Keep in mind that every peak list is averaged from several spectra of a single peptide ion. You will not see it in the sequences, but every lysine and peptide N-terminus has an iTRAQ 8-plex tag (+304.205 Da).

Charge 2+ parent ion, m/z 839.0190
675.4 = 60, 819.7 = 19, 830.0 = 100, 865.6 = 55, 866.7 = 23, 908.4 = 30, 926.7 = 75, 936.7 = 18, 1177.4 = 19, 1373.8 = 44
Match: TGIVHIPFGK
Reliability: 60%
Ion assignments: 675.4 is b4; 830.0 is parent-H2O²⁺; 865.6 is y5; 866.7 is y5 iso1

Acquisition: The sample material stems from Arabidopsis thaliana. MS2 fragmentation method: CID. Low-resolution MS/MS; allow 0.5 m/z on fragment masses.